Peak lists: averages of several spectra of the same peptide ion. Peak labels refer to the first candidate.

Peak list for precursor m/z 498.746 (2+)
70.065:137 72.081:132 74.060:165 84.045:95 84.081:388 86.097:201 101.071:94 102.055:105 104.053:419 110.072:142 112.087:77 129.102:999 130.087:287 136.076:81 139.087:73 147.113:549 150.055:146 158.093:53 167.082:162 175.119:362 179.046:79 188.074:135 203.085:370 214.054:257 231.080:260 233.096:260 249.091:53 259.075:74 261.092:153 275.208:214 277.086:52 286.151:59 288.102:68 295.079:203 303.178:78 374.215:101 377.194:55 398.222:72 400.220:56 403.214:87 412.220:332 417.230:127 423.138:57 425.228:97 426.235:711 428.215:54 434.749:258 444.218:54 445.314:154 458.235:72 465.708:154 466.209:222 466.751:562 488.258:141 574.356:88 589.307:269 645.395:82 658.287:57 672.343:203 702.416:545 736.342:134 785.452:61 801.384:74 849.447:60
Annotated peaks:
129.102 y1-H2O
466.751 parent-CH4SO(2+)
147.113 y1
702.416 y7
104.053 immonium M
84.081 immonium K-NH3
130.087 y1-NH3
231.080 b2-CH4SO
275.208 y2
295.079 b2
86.097 immonium L/I
445.314 y4
102.055 immonium E
425.228 y8(2+)
84.045 immonium E-H2O
574.356 y5
645.395 y6
288.102 b3-CH4SO
785.452 y8-CH4SO
849.447 y8
423.138 b4
658.287 b7-CH4SO
Ranking:
  M[+15.9949]M[+15.9949]GAEGLKK (0.99)
Modifications: oxidation on M1 and oxidation on M2
Calculated monoisotopic mass: 995.4780 Da
Cleavages seen: 7 of 8
Species: Escherichia coli
Order taken from the database: G6-L7

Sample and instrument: Sample origin: Escherichia coli. The fragments were produced by HCD.